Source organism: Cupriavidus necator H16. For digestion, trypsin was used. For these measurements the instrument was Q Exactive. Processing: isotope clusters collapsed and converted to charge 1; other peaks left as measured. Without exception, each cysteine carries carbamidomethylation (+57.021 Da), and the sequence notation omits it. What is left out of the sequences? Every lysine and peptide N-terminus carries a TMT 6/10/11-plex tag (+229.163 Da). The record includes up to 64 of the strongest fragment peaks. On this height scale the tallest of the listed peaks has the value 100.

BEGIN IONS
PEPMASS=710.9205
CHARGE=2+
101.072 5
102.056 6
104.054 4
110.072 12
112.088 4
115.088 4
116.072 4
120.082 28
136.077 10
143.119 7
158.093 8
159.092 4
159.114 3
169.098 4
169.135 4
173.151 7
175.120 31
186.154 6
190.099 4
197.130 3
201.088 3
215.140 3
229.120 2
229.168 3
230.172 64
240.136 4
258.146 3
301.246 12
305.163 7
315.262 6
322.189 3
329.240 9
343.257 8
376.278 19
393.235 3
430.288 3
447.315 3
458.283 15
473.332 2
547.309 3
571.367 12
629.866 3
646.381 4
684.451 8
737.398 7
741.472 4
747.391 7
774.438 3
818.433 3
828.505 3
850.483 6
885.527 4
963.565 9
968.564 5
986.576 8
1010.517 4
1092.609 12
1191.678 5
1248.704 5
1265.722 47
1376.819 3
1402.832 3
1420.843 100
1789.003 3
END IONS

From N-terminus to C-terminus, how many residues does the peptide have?
Peptide length = 11 residues.

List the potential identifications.
VQ[+0.9840]LLGSGTIFR
Confidence: confident, 99%
Alternatives: none in contention

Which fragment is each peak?
R-NH3 immonium = 112.088; F immonium = 120.082; y1-NH3 = 158.093; y1 = 175.120; whole tag = 230.172; int LGS-H2O = 240.136; int LGS = 258.146; a1 = 301.246; y2-NH3 = 305.163; y2 = 322.189; b1 = 329.240; a2 = 430.288; b2 = 458.283; b3 = 571.367; b4 = 684.451; y7 = 737.398; b5 = 741.472; b6 = 828.505; y8 = 850.483; b7 = 885.527; y9 = 963.565; b8-H2O = 968.564; b8 = 986.576; y10 = 1092.609; parent = 1420.843